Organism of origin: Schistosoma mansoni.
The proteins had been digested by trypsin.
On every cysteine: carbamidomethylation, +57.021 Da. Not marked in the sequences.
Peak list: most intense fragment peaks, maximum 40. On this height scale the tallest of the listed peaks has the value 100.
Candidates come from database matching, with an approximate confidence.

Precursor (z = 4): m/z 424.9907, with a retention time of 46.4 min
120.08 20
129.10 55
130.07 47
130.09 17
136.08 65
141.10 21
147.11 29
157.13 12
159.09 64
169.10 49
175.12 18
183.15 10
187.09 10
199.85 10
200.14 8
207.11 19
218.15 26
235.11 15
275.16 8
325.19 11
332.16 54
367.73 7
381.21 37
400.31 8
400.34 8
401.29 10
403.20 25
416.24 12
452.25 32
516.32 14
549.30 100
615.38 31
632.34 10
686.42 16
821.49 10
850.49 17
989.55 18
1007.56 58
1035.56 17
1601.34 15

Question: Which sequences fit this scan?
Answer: RRQAHLSWLPAYAK
Conf.: confident, 99%
Alternatives: none in contention

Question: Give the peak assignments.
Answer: 129.10 [y1-H2O]; 130.09 [y1-NH3]; 136.08 [imm Y]; 141.10 [internal PA-CO]; 147.11 [y1]; 159.09 [imm W]; 169.10 [internal PA]; 200.14 [y2-H2O]; 207.11 [internal AY-CO]; 218.15 [y2]; 235.11 [internal AY]; 275.16 [y5 2+]; 325.19 [b5 2+]; 332.16 [internal PAY]; 381.21 [y3]; 403.20 [internal PAYA]; 416.24 [b7-H2O 2+]; 452.25 [y4]; 549.30 [y5]; 632.34 [b5-NH3]; 1007.56 [a8]; 1035.56 [b8]

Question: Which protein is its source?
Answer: DUF3421 domain-containing protein (G4V6M3), residues 7 to 20.

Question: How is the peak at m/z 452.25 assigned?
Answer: m/z 452.25 is identified as y4, representing the last 4 residues (AYAK), charge 1+.

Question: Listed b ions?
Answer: b5 and b8.

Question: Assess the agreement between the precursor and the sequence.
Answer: The error is +0.9 ppm relative to the theoretical m/z of 424.9903.